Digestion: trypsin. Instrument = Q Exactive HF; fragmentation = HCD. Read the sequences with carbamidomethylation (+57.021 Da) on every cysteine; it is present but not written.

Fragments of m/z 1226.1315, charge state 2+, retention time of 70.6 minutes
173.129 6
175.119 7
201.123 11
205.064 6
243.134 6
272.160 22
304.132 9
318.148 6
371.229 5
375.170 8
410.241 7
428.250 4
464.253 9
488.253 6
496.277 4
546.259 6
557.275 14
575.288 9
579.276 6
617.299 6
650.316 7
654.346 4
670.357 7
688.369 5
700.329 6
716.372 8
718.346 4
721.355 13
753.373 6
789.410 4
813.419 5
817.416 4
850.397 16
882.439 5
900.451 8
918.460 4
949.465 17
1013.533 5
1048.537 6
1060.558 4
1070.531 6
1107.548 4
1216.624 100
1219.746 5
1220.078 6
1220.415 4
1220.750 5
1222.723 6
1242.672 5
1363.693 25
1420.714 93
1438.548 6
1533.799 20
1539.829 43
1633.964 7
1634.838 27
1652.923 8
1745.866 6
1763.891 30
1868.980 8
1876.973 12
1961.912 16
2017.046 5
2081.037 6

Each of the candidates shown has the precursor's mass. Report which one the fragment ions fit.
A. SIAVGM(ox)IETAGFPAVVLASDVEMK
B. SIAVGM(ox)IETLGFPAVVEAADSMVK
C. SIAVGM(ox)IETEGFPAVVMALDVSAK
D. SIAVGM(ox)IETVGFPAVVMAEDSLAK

Answer B: SIAVGM(ox)IETLGFPAVVEAADSMVK.

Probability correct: 0.99
Fragment ions:
464.25 y4+
579.28 y5+ +D
650.32 y6+ +A
721.36 y7+ +A
850.40 y8+ +E
949.47 y9+ +V
1048.54 y10+ +V
1216.62 y12+ +PA
1363.69 y13+ +F
1420.71 y14+ +G
1533.80 y15+ +L
1634.84 y16+ +T
1763.89 y17+ +E
1876.97 y18+ +I
2081.04 y20+ +GM(ox)
201.12 b2+ +SI
272.16 b3+ +A
371.23 b4+ +V
428.25 b5+ +G
575.29 b6+ +M(ox)
688.37 b7+ +I
817.42 b8+ +E
918.46 b9+ +T
1745.87 y17-H2O+
410.24 b5-H2O+
557.28 b6-H2O+
670.36 b7-H2O+
900.45 b9-H2O+
1013.53 b10-H2O+
173.13 a2+
205.06 int GM(ox)
243.13 int IE
304.13 int VGM(ox)
318.15 int GM(ox)I
375.17 int AVGM(ox)
496.28 int PAVVE